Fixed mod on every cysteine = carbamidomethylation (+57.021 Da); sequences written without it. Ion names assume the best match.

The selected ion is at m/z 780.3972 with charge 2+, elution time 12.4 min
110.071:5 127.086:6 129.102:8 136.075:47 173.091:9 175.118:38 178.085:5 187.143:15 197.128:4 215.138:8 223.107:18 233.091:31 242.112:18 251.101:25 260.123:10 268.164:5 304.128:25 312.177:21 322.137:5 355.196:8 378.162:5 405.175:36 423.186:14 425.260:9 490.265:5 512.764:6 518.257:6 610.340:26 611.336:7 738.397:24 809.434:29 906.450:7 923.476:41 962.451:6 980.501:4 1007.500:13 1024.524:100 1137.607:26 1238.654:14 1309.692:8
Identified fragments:
m/z 1024.52: y9
m/z 136.08: imm. Y
m/z 923.48: y8
m/z 175.12: y1
m/z 405.18: b4-H2O
m/z 233.09: b2-H2O
m/z 809.43: y7
m/z 1137.61: y10
m/z 610.34: y5
m/z 304.13: b3-H2O
m/z 251.10: b2
m/z 738.40: y6
m/z 312.18: y2
m/z 242.11: internal SAT-H2O
m/z 223.11: a2
m/z 187.14: internal TI-CO
m/z 423.19: b4
m/z 1238.65: y11
m/z 1007.50: y9-NH3
m/z 260.12: internal SAT
m/z 173.09: internal AT
m/z 425.26: y3
m/z 215.14: internal TI
m/z 1309.69: y12
m/z 906.45: y8-NH3
m/z 512.76: y9++
m/z 518.26: b5-H2O
m/z 110.07: imm. H
m/z 322.14: b3
m/z 197.13: internal TI-H2O
Candidate sequences: {"YSATITNAQGQIHR": 0.99}
Elemental formula: C66H106N22O22; Monoisotopic mass: 1558.7852 Da; Backbone bonds with an ion: 11 of 13; Order taken from the database: Y1-S2, G10-Q11

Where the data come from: The digesting enzyme was trypsin. Acquisition: HCD on Q Exactive HF.